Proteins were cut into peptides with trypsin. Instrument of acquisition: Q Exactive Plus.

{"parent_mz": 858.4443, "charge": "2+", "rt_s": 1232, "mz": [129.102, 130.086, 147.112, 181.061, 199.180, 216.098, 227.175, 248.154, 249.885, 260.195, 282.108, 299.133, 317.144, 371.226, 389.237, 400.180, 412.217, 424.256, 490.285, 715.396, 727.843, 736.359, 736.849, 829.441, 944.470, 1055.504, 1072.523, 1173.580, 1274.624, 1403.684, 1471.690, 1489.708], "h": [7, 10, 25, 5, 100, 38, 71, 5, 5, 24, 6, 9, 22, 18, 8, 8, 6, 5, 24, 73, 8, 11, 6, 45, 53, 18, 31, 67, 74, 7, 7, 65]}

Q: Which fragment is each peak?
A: y1 +K (147.112) | y2 +L (260.195) | y3 +E (389.237) | y4 +T (490.285) | y6 +PQ (715.396) | y7 +N (829.441) | y8 +D (944.470) | y9 +Q (1072.523) | y10 +T (1173.580) | y11 +T (1274.624) | y13 +SQ (1489.708) | b2 +II (227.175) | y1-H2O (129.102) | y1-NH3 (130.086) | y3-H2O (371.226) | y9-NH3 (1055.504) | y13-H2O (1471.690) | y13-H2O^2 (736.359) | y13-NH3^2 (736.849) | b4-H2O (424.256) | a2 (199.180) | internal SQ (216.098) | internal SQT-H2O (299.133) | internal SQT (317.144)

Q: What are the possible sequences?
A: IISQTTQDNPQTELK
ID confidence: 99%

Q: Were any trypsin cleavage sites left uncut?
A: No site was missed.